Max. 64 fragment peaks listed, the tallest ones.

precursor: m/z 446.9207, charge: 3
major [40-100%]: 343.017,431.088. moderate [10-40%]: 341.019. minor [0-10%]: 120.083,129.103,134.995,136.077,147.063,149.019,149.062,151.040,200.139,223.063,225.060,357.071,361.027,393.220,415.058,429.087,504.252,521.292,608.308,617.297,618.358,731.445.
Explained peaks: y3 +FAR = 393.220, y4 +Q = 521.292, y5 +S = 608.308, b6 = 618.358, b7 +L = 731.445, y4-NH3 = 504.252, imm F = 120.083
Best candidate: KLATFGLSQFAR (confidence 90%)
Modifications: none
Error: -4.0 ppm
Intensity explained: 5%
Backbone bonds with an ion: 4 of 11
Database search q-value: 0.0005
Precursor neutral mass: 1337.740 Da
Residues the ladder does not order: K1-G6, F10-R12

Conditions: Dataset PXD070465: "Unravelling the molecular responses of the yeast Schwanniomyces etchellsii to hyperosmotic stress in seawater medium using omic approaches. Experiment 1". Conditions of this sample: organism: Schwanniomyces etchellsii; strain: CECT 11406; material: yeast cells. Protein digestion was performed with trypsin. Instrument for these spectra: TripleTOF 6600+.